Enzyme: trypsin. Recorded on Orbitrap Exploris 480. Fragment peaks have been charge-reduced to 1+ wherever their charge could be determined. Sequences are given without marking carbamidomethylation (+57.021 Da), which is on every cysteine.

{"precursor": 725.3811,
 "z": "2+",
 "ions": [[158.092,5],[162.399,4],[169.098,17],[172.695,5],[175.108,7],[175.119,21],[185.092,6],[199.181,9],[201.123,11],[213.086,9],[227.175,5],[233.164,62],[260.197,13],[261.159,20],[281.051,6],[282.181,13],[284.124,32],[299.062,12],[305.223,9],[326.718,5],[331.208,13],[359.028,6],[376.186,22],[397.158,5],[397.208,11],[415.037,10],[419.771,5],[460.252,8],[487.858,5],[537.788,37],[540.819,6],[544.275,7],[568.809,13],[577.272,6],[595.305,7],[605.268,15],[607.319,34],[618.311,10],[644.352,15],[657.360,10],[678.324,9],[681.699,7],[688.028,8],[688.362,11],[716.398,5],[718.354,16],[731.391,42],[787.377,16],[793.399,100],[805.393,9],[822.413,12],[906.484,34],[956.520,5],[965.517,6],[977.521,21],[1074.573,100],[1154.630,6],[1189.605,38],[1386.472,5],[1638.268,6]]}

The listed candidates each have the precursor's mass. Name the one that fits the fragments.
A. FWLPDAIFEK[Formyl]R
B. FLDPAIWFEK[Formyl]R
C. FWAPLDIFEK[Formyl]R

It's B: FLDPAIWFEK[Formyl]R. Matched b and y ions per candidate: 5 for A, 15 for B and 4 for C.

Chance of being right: 90%
Assigned peaks: {"158.092": "y1-NH3", "169.098": "int(PA)", "175.119": "y1", "185.092": "int(DP-CO)", "213.086": "int(DP)", "233.164": "a2", "261.159": "b2", "282.181": "int(PAI)", "284.124": "int(DPA)", "331.208": "y2", "376.186": "b3", "397.208": "int(LDPA)", "460.252": "y3", "537.788": "y8++", "544.275": "b5", "595.305": "y9++", "607.319": "y4", "657.360": "b6", "793.399": "y5", "906.484": "y6", "977.521": "y7", "1074.573": "y8", "1189.605": "y9"}